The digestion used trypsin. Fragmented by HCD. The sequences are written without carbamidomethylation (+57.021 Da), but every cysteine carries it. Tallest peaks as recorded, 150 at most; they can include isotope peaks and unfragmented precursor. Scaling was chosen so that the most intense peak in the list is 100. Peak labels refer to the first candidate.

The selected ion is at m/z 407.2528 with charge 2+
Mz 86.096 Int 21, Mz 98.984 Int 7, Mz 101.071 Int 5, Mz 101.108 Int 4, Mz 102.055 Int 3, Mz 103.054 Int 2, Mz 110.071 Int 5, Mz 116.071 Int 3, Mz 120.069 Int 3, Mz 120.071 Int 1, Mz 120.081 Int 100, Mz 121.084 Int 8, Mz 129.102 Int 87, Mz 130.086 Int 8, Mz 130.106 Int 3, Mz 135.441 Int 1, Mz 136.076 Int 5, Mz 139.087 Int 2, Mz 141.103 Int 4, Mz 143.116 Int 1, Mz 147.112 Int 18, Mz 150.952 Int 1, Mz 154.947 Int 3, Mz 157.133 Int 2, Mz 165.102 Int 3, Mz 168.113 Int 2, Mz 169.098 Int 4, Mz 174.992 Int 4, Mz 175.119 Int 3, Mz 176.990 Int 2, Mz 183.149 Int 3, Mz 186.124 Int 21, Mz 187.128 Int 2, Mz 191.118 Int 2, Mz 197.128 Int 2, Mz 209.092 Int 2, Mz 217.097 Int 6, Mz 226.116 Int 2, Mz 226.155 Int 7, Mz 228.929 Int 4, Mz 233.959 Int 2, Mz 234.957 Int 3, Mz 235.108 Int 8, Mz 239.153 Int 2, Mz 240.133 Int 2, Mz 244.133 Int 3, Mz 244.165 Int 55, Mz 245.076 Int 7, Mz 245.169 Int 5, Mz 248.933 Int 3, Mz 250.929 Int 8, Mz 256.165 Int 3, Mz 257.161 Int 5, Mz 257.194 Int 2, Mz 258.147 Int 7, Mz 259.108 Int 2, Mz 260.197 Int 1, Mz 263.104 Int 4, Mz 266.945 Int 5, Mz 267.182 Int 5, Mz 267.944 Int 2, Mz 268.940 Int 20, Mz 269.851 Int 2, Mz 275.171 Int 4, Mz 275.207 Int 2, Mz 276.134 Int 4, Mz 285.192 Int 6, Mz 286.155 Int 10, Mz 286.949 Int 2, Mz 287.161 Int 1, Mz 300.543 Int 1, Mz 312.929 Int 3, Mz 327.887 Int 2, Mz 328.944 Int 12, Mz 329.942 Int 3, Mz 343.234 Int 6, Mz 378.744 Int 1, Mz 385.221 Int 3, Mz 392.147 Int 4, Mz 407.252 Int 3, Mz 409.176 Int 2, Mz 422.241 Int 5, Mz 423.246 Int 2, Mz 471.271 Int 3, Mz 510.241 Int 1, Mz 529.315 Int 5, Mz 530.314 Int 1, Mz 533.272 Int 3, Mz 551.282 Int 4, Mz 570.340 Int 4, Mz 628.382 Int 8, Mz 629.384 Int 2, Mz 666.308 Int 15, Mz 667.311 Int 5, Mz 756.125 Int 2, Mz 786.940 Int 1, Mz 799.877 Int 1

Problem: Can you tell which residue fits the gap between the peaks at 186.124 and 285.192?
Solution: A gap of 99.068 fits valine (V), residue mass 99.068.

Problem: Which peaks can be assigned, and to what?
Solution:
y1 147.112
y2 244.165
y3 343.234
y4 529.315
y5 628.382
y6 2+ 378.744
b2 186.124
b3 285.192
b4 471.271
b5 570.340
y1-H2O 129.102
y1-NH3 130.086
y2-H2O 226.155
b2-H2O 168.113
b2-NH3 169.098
b3-H2O 267.182
a3 257.194
precursor 2+ 407.252
internal-VWV 385.221
K immonium 101.108
y1-H2O M+1 130.106
b2 M+1 187.128
y2 M+1 245.169
y4 M+1 530.314
y5 M+1 629.384

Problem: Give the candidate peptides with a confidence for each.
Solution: GKVWVPK (almost certain)

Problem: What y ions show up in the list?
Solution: y1, y2, y3, y4, y5 and y6.

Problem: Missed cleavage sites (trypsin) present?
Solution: Uncut after K2; total 1.